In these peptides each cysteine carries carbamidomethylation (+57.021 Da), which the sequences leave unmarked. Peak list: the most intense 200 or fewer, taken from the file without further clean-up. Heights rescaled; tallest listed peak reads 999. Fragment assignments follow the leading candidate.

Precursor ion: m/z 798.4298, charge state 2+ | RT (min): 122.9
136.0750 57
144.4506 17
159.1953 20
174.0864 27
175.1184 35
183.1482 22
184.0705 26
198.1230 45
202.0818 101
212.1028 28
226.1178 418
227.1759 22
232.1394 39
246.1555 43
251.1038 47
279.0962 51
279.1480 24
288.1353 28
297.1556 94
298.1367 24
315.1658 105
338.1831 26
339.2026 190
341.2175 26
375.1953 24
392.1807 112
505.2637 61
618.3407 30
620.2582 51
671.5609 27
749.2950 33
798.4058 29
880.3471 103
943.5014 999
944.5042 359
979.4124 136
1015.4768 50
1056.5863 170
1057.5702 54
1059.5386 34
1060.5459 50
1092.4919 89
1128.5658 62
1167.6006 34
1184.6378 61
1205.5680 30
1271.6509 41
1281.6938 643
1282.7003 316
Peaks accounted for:
y1: 175.1184
y2: 246.1555
y3: 375.1953
y8: 943.5014
y9: 1056.5863
y10: 1184.6378
y11: 1281.6938
b2: 202.0818
b3: 315.1658
b2-18: 184.0705
b3-18: 297.1556
b3-17: 298.1367
a2: 174.0864
internal PQ-28: 198.1230
internal PQ: 226.1178
internal LPQ: 339.2026
internal LNL: 341.2175
y8+i: 944.5042
y11+i: 1282.7003
Best match: NSLPQIPMLNLEAR [99%]
Calculated mass: 1594.8501 Da
Mass error: -3.2 ppm
Explained intensity: 72%
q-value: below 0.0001
Further peaks fit a co-eluting peptide: DYLLLVMEGTDDGR [z=2] - y2 232.1394, b2 279.0962, b3 392.1807, b4 505.2637, y6 620.2582, y8 880.3471, y9 979.4124, y10 1092.4919

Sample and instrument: Sampled organism(s): Homo sapiens. Label-free quantitative proteomics of organelle (mitochondria)-enriched fractions of retinal pigment epithelium from human donor eyes, comparing donors without AMD (Minnesota Grading System stage 1) with donors with early AMD (stage 2). The aim is to find dysregulation of the RPE mitochondrial proteome during the transition from healthy aging to early AMD. Enzyme used for proteolysis: trypsin. Acquisition instrument: Orbitrap Fusion Lumos.